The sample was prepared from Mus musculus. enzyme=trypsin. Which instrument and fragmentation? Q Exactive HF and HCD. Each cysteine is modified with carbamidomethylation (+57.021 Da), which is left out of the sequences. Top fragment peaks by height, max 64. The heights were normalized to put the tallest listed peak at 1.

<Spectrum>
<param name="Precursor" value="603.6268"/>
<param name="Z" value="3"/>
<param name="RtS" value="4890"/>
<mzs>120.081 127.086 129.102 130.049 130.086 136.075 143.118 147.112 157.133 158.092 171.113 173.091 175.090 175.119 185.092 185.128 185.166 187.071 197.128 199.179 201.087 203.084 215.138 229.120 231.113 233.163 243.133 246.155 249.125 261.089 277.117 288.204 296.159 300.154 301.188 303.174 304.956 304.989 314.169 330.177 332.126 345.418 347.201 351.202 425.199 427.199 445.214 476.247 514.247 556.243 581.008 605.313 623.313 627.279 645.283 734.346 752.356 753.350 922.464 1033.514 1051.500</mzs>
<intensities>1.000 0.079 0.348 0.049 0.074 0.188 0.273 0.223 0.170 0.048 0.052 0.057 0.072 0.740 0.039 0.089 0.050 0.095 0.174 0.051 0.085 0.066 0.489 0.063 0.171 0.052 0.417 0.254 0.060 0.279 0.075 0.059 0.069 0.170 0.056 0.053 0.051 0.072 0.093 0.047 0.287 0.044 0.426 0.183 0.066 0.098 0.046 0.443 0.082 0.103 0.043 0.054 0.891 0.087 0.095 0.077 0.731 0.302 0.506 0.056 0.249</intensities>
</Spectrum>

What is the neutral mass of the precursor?
Using (m/z − 1.00728) × 3, the mass is 1807.859 Da.

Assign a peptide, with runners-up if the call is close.
ELAMEALEGLEFETAR (0.99)

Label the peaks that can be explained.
[(175.12, "y1"), (246.16, "y2"), (347.20, "y3"), (476.25, "y4"), (623.31, "y5"), (752.36, "y6"), (922.46, "y8"), (1051.50, "y9"), (243.13, "b2"), (314.17, "b3"), (445.21, "b4"), (645.28, "b6"), (158.09, "y1-NH3"), (330.18, "y3-NH3"), (605.31, "y5-H2O"), (734.35, "y6-H2O"), (296.16, "b3-H2O"), (427.20, "b4-H2O"), (556.24, "b5-H2O"), (627.28, "b6-H2O"), (215.14, "a2"), (143.12, "internal-GL-CO"), (157.13, "internal-LA-CO"), (171.11, "internal-GL"), (173.09, "internal-TA"), (175.09, "internal-AM-CO"), (185.13, "internal-LA"), (187.07, "internal-EG"), (201.09, "internal-EA"), (203.08, "internal-AM"), (249.13, "internal-EF-CO"), (261.09, "internal-ME"), (277.12, "internal-EF"), (300.15, "internal-LEG"), (332.13, "internal-AME"), (120.08, "imm(F)")]

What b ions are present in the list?
b2, b3, b4 and b6.

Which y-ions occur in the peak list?
y1, y2, y3, y4, y5, y6, y8 and y9.

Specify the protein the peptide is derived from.
Intraflagellar transport protein 122 homolog (Ift122, Q6NWV3), residues 589 to 604.

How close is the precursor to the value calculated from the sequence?
Since the calculated m/z is 603.6293, the error works out to -4.2 ppm.